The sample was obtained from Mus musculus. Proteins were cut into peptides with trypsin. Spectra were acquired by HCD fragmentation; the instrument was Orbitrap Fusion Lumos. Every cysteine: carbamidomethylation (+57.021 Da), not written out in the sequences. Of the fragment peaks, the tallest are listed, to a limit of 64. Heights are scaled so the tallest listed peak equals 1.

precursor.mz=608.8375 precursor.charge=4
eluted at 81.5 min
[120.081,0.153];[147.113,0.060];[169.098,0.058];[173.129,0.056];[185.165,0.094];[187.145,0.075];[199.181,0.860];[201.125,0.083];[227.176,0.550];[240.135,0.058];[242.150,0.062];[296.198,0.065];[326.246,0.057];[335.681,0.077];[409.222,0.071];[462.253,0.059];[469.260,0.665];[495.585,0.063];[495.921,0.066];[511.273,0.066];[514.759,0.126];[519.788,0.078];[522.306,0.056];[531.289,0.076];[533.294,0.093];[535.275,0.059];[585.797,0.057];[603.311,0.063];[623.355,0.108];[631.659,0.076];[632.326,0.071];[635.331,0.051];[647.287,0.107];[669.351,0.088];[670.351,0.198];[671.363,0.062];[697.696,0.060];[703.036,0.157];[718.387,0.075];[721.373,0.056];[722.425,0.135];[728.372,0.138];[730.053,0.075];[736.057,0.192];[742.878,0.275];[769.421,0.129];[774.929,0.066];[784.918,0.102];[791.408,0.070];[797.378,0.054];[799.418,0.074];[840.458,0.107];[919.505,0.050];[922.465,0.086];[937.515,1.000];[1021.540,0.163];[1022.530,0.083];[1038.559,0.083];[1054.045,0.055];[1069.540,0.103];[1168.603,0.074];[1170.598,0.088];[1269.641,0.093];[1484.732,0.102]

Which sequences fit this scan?
1) LLVTLASHLPSDFTPAVHASLDK (very high)

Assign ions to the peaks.
937.515 y9 | 199.181 a2 | 469.260 y9(2+) | 227.176 b2 | 742.878 y14(2+) | 670.351 y6 | 736.057 y21(3+) | 1021.540 y10-17 | 703.036 y20(3+) | 120.081 Imm-F | 769.421 y7 | 840.458 y8 | 1484.732 y14 | 533.294 y5 | 669.351 y19(3+) | 201.125 int(VT) | 1038.559 y10 | 519.788 y10(2+) | 335.681 y6(2+) | 631.659 y18(3+) | 1168.603 y11-17 | 799.418 y15(2+) | 409.222 int(LASH) | 495.921 y14(3+)+i | 511.273 y10-17(2+) | 495.585 y14(3+) | 147.113 y1 | 462.253 y4 | 169.098 int(PA) | 326.246 b3 | 173.129 int(VT-28) | 1054.045 y20(2+) | 919.505 y9-18

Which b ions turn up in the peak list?
b2 and b3.